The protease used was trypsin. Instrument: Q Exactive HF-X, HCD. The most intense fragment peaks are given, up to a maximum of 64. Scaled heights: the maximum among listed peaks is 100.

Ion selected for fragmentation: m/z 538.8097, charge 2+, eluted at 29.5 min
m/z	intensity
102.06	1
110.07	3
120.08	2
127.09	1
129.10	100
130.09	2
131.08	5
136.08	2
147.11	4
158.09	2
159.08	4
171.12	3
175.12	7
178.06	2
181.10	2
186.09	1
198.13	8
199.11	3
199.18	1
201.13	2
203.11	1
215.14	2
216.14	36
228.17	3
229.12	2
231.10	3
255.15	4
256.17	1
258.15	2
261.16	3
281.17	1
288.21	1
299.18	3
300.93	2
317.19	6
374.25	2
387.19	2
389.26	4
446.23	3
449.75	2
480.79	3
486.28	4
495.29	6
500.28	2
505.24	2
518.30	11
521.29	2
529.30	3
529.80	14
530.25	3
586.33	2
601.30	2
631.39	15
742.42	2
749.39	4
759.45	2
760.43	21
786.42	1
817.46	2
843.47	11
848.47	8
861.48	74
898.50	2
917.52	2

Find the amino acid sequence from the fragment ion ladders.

The neutral mass is 1075.605 Da for the 2+ precursor at m/z 538.8097.

y-ion series, C-terminus onward, starting at 19.018 (water plus a proton):
y1 175.12: +156.10 = R
y2 288.21: +113.09 = L/I
y3 389.26: +101.05 = T
y4 518.30: +129.04 = E
y5 631.39: +113.09 = L/I
y6 760.43: +129.04 = E
y7 861.48: +101.05 = T
Taking the last y ion from MH+ leaves 215.13 = possibly K + S (order not shown)

The b series is read from the N-terminus and starts from a proton (1.007):
b2 216.14: +215.13 = possibly K + S (order not shown)
b3 317.19: +101.05 = T
b4 446.23: +129.04 = E

From these steps alone: [215.13 Da]TELETLR. L stands for leucine or isoleucine, which have the same mass.

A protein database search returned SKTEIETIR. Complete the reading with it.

215.13 = SK (calculated 215.127)
Its calculated mass is 1075.587 Da, and the precursor gives 1075.605.

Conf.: 0.99
Annotation:
- 102.06: imm. E
- 158.09: y1-NH3
- 175.12: y1
- 198.13: b2-H2O
- 199.11: b2-NH3
- 203.11: int. TE-CO
- 215.14: int. TI
- 216.14: b2
- 231.10: int. TE
- 288.21: y2
- 299.18: b3-H2O
- 317.19: b3
- 389.26: y3
- 446.23: b4
- 486.28: y8-H2O++
- 495.29: y8++
- 518.30: y4
- 529.80: prec-H2O++
- 631.39: y5
- 742.42: y6-H2O
- 760.43: y6
- 843.47: y7-H2O
- 861.48: y7